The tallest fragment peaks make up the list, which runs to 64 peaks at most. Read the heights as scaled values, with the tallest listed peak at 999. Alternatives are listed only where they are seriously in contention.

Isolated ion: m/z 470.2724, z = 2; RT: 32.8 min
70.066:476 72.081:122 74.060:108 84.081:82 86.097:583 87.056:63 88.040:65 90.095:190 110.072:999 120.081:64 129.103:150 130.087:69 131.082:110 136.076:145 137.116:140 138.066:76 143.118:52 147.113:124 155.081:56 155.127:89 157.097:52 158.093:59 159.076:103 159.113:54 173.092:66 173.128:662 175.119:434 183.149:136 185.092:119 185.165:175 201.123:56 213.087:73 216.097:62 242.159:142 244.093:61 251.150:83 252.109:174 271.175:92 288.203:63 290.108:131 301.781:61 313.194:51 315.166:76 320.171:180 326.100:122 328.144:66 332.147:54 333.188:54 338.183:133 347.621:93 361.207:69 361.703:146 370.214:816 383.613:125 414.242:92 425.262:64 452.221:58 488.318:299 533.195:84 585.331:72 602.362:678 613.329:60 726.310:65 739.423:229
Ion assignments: 175.119 y1 +R, 288.203 y2 +I, 488.318 y4 +SI, 602.362 y5 +N, 739.423 y6 +H, 370.214 y6^2, 201.123 b2 +SL, 338.183 b3 +H, 452.221 b4 +N, 158.093 y1-NH3, 271.175 y2-NH3, 585.331 y5-NH3, 361.207 y6-H2O^2, 361.703 y6-NH3^2, 320.171 b3-H2O, 173.128 a2, 251.150 int(LH), 252.109 int(HN), 315.166 int(NSI), 86.097 immonium L/I, 87.056 immonium N, 110.072 immonium H
Sequences that fit:
* SLHNSIIR: probable
Modifications: none
Theoretical neutral mass: 938.5298 Da
Mass error: +0.5 ppm
Share of listed intensity explained: 58%
Cleavages seen: 5 of 7
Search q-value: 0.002
Source protein: Sodium/potassium/calcium exchanger 1 (Slc24a1, Q91WD8)
Organism: Mus musculus
Observed mass: 938.530 Da
Residues the ladder does not order: S1-L2, S5-I6

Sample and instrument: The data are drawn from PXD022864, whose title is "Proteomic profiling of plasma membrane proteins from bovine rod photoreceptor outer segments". Species listed for the study: Bos taurus and Mus musculus. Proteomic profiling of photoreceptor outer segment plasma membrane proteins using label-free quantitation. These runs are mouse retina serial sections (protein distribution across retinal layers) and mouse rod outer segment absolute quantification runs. Experimental condition: material: retina serial section; section number: 1. Digestion was done with trypsin. MS instrument: Q Exactive HF | fragmentation: HCD.